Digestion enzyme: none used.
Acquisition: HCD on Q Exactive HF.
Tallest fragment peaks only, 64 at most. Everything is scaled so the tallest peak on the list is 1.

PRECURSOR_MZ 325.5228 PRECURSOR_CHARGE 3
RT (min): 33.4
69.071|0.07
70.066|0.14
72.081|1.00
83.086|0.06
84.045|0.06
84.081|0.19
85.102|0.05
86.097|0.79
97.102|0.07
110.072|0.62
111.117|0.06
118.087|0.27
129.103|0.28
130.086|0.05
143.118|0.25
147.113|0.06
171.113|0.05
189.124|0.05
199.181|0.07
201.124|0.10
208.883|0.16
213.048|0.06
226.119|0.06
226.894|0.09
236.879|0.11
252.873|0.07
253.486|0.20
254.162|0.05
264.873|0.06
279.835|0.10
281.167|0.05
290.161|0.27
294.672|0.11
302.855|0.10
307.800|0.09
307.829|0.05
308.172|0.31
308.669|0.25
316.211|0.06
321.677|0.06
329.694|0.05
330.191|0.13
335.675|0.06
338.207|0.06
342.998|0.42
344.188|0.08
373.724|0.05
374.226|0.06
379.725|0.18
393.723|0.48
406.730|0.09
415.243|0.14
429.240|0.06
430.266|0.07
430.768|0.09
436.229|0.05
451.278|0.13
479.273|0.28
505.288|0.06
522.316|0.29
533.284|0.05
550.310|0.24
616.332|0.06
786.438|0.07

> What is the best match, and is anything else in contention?
  GLHPRPQAV [99%]

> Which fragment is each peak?
118.087 = y1 | 189.124 = y2 | 171.113 = b2 | 308.172 = b3 | 281.167 = b5^2 | 329.694 = b6^2 | 786.438 = b7 | 393.723 = b7^2 | 429.240 = b8^2 | 290.161 = b3-H2O | 143.118 = a2 | 226.119 = internal PQ | 254.162 = internal PR | 479.273 = internal PRPQ | 550.310 = internal PRPQA | 70.066 = P immonium | 72.081 = V immonium | 84.045 = Q-NH3 immonium | 86.097 = L/I immonium | 110.072 = H immonium